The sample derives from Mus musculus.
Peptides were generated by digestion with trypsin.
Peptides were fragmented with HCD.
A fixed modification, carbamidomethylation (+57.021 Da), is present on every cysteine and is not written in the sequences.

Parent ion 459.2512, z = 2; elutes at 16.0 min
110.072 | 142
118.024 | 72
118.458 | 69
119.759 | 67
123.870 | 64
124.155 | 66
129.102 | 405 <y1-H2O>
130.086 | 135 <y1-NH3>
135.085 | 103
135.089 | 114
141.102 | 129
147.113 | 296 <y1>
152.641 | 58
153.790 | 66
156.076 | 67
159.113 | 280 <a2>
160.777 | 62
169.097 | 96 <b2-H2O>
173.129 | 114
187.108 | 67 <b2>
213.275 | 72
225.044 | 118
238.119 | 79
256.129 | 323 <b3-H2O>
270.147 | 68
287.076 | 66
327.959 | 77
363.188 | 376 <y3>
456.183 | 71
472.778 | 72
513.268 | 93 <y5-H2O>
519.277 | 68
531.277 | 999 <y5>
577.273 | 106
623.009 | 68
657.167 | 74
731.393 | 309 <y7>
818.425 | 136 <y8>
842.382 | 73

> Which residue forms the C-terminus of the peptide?
Lysine (K).

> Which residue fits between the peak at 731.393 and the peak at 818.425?
Subtraction gives 87.032, which matches the residue mass of serine (S) (87.032).

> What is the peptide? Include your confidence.
VSSLPASEK (0.99)

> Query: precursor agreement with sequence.
The m/z should be 459.2506 in theory, so the error is +1.4 ppm.

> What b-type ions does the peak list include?
b2.